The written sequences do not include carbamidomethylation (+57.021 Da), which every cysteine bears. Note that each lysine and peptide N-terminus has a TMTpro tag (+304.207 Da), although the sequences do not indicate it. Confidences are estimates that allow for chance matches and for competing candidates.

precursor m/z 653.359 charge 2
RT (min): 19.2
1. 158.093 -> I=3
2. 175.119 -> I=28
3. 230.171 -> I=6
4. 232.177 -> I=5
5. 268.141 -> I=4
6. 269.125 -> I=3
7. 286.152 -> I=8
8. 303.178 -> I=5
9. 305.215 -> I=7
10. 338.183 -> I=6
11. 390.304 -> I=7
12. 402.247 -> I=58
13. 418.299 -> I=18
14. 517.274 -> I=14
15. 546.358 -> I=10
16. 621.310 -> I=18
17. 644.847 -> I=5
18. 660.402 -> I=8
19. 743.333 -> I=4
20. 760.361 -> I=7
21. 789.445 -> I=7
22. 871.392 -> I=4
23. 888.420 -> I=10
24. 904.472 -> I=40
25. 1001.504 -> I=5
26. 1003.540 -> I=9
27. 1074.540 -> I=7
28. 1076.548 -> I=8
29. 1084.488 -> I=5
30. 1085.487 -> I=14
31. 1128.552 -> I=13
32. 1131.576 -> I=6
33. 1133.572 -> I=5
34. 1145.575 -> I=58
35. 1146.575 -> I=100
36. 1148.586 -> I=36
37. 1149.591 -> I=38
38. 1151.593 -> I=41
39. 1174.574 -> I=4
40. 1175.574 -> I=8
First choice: LQNEDVQR
Confidence in the match: 99%
Modifications: only the fixed ones | Molecular formula: C48[13C]7H93N15[15N]2O19 | Theoretical neutral mass: 1304.7009 Da | Bonds covered: 7 of 7 | Protein: Plakophilin-2 (Pkp2, Q9CQ73) | Species: Mus musculus | Residues whose order the peaks leave open: none
Ion assignments:
mz,ion
175.119,y1
303.178,y2
402.247,y3
517.274,y4
760.361,y6
888.420,y7
418.299,b1
546.358,b2
660.402,b3
789.445,b4
904.472,b5
1003.540,b6
158.093,y1-NH3
286.152,y2-NH3
743.333,y6-NH3
871.392,y7-NH3
390.304,a1
644.847,precursor-NH3^2
305.215,whole tag

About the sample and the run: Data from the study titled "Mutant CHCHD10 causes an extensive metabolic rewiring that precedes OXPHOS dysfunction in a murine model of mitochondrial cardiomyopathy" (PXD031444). Sample origin: Mus musculus. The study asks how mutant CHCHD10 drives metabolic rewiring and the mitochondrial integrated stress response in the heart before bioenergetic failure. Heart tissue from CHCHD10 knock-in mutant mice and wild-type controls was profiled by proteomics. Experimental condition: material: heart. Protein cleavage by trypsin. Acquisition: HCD on Orbitrap Fusion Lumos.